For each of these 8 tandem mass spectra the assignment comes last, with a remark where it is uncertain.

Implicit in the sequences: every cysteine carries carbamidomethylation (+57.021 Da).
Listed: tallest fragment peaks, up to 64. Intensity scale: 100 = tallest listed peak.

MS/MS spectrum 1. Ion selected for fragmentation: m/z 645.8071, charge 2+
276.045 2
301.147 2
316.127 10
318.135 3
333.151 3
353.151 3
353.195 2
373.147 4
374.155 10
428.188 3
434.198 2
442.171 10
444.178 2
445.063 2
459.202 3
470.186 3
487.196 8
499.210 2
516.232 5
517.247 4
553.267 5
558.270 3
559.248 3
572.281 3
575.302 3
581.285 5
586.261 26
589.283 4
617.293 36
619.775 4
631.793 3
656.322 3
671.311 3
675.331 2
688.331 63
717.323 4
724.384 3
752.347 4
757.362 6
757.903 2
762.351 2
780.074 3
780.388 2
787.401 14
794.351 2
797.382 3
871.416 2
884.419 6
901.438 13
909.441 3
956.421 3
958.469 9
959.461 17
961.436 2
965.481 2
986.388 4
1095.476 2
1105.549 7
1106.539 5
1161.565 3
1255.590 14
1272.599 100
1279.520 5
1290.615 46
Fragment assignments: y3 +D[-18.0106]GK = 301.147, y5 +NT = 516.232, y6 +T = 617.293, y7 +A = 688.331, y8 +V = 787.401, y9 +N = 901.438, y10 +G = 958.469, y11 +F = 1105.549, y11(2+) = 553.267, b3 +QGF = 333.151, y5-NH3 = 499.210, y7-NH3 = 671.311, y9-NH3 = 884.419, b3-NH3 = 316.127, b4-NH3 = 373.147, b5-NH3 = 487.196, b6-NH3 = 586.261, b7-H2O = 656.322, b8-H2O = 757.362, b9-H2O = 871.416, parent = 1290.615
Suggested sequence: QGFGNVATNTD[-18.0106]GK, probability 55%; else QGFGNVATNT[-18.0106]DGK, probability 20%; else QGFGNVAT[-18.0106]NTDGK, probability 10%
Too few site-determining ions to place the modification firmly.

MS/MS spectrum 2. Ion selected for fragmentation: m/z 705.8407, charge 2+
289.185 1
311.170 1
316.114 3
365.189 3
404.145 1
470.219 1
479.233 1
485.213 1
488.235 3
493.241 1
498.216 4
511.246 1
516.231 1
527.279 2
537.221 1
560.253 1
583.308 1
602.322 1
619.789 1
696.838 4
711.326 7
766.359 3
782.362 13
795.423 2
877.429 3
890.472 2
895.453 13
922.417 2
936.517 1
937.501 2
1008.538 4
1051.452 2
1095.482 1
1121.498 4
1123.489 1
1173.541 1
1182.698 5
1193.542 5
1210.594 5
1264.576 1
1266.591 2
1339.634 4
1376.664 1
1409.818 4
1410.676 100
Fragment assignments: y3 +AAK = 289.185, y5 +E[+21.9819]A = 511.246, y7 +AE = 711.326, y8 +A = 782.362, y9 +L = 895.453, y10 +L = 1008.538, y12 +DS = 1210.594, y13 +E = 1339.634, b3 +AED = 316.114, b5 +SL = 516.231, b10 = 1051.452, b12 +AA = 1193.542, b13 +A = 1264.576, y5-H2O = 493.241, y9-H2O = 877.429, b5-H2O = 498.216, a5 = 488.235, parent-H2O(2+) = 696.838, parent = 1410.676
Suggested sequence: AEDSLLAAEEAAAK with a sodium ion in place of a proton (+21.982 Da) (unlocalised), probability 90%

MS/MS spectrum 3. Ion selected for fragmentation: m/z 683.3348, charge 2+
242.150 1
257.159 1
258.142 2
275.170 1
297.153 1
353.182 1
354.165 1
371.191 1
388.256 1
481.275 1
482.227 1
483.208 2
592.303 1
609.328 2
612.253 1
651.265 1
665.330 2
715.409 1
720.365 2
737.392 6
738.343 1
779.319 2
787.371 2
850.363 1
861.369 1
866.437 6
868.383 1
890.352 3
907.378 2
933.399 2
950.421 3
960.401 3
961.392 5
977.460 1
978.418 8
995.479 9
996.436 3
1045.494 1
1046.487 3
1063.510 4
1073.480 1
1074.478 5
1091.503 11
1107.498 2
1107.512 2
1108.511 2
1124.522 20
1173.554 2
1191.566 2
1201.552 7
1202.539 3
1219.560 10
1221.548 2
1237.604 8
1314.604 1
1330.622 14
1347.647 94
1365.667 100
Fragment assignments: y2 +QK = 275.170, y3 +L = 388.256, y6 +QQA = 715.409, y7 +E[+21.9819] = 866.437, y8 +E = 995.479, y9 +E = 1124.522, y10 +L = 1237.604, b2 +QL = 242.150, b3 +E = 371.191, b5 +EE[+21.9819] = 651.265, b6 +Q = 779.319, b7 +Q = 907.378, b8 +A = 978.418, b9 +L = 1091.503, b10 +Q = 1219.560, y2-H2O = 257.159, y2-NH3 = 258.142, y8-H2O = 977.460, y9-NH3 = 1107.498, b3-H2O = 353.182, b3-NH3 = 354.165, b4-H2O = 482.227, b4-NH3 = 483.208, b7-NH3 = 890.352, b8-H2O = 960.401, b8-NH3 = 961.392, b9-H2O = 1073.480, b9-NH3 = 1074.478, b10-H2O = 1201.552, b10-NH3 = 1202.539, a8 = 950.421, a9 = 1063.510, a10 = 1191.566, parent = 1365.667
Suggested sequence: QLEEEQQALQK plus a sodium ion in place of a proton (+21.982 Da), site not determined, probability 55%; else QLEEEQQALQK plus a sodium ion in place of a proton (+21.982 Da), site not determined, probability 20%; else another sequence or form, probability 25%
These differ by one swap of neighbours.

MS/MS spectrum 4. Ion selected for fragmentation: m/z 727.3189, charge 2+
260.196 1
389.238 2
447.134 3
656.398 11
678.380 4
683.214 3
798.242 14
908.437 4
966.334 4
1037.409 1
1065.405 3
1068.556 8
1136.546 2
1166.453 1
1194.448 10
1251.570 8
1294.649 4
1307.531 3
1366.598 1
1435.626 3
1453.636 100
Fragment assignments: y2 +LK = 260.196, y3 +E = 389.238, y6 +PAV = 656.398, y8 +D[+21.9819]D = 908.437, y10 +EV = 1136.546, y11 +D = 1251.570, y12 +D = 1366.598, b4 = 447.134, b6 +VD[+21.9819] = 683.214, b7 +D = 798.242, b9 +PA = 966.334, b10 +V = 1065.405, b11 +E = 1194.448, b12 +L = 1307.531, a10 = 1037.409, a11 = 1166.453, parent = 1453.636
Suggested sequence: SDDEVDDPAVELK plus a sodium ion in place of a proton (+21.982 Da), site not determined, probability 90%

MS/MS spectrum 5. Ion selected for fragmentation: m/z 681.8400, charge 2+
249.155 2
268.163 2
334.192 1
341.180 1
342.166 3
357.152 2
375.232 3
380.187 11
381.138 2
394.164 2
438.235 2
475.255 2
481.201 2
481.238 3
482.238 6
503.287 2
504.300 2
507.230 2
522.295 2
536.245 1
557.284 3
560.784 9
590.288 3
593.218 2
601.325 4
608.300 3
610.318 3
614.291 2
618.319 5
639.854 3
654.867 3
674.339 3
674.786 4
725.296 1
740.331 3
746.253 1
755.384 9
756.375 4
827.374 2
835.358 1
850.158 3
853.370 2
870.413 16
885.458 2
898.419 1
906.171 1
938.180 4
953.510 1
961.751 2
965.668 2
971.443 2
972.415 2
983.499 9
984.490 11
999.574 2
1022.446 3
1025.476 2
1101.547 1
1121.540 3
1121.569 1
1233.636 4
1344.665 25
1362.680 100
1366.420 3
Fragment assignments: y3 +ISR = 375.232, y4 +Q = 503.287, y5 +N[+0.9840] = 618.319, y6 +H = 755.384, y7 +D = 870.413, y8 +L = 983.499, y9(2+) +H = 560.784, y10 +L = 1233.636, b3 +ELH = 380.187, b5 +LD = 608.300, b9 = 1101.547, y7-NH3 = 853.370, b5-H2O = 590.288, parent = 1362.680
Suggested sequence: ELHLDHN[+0.9840]QISR, probability 90%; else ELHLDHNQ[+0.9840]ISR, probability 10%
Too few site-determining ions to place the modification firmly.

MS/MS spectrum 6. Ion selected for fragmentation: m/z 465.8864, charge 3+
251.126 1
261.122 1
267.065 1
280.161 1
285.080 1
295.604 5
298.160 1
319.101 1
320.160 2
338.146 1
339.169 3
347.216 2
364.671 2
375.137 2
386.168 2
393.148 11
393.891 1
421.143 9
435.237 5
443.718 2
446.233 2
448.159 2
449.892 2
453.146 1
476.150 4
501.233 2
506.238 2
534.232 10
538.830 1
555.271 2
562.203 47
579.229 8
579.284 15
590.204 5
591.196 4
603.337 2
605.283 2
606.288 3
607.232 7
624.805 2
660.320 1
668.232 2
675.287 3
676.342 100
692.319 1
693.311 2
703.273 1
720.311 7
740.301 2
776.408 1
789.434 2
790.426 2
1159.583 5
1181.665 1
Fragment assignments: y3 +PYR = 435.237, y5 +GS = 579.284, y6 +P = 676.342, y7 +I = 789.434, y11(2+) = 605.283, b5 = 607.232, b6 +I = 720.311, a5 = 579.229, a6 = 692.319, int PY = 261.122, int PGSP = 339.169
Suggested sequence: WGD[-18.0106]EHIPGSPYR, probability 25%; else WGDE[-18.0106]HIPGSPYR, probability 15%; else another sequence or form, probability 60%
Too few site-determining ions to place the modification firmly.

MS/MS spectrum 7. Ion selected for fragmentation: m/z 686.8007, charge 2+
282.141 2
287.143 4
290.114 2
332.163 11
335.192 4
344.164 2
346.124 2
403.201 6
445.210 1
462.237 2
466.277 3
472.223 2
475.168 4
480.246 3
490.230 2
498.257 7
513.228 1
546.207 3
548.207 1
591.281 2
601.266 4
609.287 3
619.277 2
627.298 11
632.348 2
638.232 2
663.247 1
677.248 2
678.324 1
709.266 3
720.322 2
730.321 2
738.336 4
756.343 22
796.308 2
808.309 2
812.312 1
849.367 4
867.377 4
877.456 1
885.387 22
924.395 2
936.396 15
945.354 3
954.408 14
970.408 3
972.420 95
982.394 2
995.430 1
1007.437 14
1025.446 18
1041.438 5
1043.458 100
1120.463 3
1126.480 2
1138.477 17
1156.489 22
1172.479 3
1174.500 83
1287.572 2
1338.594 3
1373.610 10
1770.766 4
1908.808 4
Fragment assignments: none made
Suggested sequence: no reliable match

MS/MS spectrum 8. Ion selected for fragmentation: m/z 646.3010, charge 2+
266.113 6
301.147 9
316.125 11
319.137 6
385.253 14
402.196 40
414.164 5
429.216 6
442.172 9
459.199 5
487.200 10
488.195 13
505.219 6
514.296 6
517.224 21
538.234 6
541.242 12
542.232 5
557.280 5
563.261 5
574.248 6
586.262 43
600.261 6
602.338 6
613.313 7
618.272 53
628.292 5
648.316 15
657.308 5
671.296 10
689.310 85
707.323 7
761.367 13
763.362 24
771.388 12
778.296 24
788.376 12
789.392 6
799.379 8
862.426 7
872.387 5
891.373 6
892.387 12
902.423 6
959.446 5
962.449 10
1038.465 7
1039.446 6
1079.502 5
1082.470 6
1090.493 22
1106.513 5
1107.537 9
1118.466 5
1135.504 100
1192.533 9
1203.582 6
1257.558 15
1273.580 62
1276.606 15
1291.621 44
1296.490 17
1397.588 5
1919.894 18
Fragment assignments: y5 = 517.224, y6 +T = 618.272, y7 +A = 689.310, y8 +V = 788.376, y9 +N = 902.423, y10 +G = 959.446, y11 +F = 1106.513, b9 = 872.387, y3-H2O = 301.147, y4-H2O = 402.196, y6-H2O = 600.261, y7-H2O = 671.296, b3-NH3 = 316.125, b5-NH3 = 487.200, b6-NH3 = 586.262, b7-NH3 = 657.308, int FGN = 319.137
Suggested sequence: QGFGNVATN[-17.0265]TDGK, probability 70%; else another sequence or form, probability 30%

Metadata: The sample comes from Homo sapiens. The peptides result from digestion with trypsin. The mass spectrometer used for acquisition was timsTOF Pro. Fragments with a clear isotope pattern were recalculated as singly charged ions.